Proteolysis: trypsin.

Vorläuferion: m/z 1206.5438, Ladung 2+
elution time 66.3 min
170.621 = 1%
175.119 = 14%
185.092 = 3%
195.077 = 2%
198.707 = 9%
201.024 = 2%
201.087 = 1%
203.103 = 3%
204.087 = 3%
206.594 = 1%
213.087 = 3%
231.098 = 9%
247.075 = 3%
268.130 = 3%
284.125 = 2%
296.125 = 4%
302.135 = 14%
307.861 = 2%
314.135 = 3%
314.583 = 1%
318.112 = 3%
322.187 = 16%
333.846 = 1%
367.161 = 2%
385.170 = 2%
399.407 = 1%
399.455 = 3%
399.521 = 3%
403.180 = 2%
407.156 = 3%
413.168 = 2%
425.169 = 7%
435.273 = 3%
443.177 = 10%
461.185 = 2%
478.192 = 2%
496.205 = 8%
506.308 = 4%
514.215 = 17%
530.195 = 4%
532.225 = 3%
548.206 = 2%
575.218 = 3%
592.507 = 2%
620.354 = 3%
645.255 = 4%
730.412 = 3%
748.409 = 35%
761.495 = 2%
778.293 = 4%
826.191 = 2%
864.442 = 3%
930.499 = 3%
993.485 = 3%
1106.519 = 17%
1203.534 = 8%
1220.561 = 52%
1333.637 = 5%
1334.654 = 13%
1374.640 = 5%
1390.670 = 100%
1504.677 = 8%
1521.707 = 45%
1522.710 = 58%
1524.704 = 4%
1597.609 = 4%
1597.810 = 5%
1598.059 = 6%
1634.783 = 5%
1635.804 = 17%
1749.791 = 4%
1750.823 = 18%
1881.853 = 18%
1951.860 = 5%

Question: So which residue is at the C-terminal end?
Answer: Arginine (R)

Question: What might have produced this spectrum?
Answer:
- ETTEAMDIMGINNEDQNAIFR: 99%

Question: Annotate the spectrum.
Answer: y1 (175.119), int(EA) (201.087), a2 (203.103), b2-H2O (213.087), b2 (231.098), int(MD) (247.075), int(TEA-H2O) (284.125), int(TEA) (302.135), b3-H2O (314.135), int(AMD) (318.112), y2 (322.187), int(TTEA) (403.180), y3 (435.273), b4-H2O (443.177), b4 (461.185), y4 (506.308), b5-H2O (514.215), b5 (532.225), y5 (620.354), b6-H2O (645.255), y6 (748.409), b7 (778.293), y9 (1106.519), y10-NH3 (1203.534), y10 (1220.561), y11 (1333.637), y12 (1390.670), y13-NH3 (1504.677), y13 (1521.707), y13 isotope (1522.710), y14 (1634.783)

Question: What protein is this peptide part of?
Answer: Paramyosin (A0A3Q0KFC9), residues 339 to 359 (other genes whose proteins hold it: 1).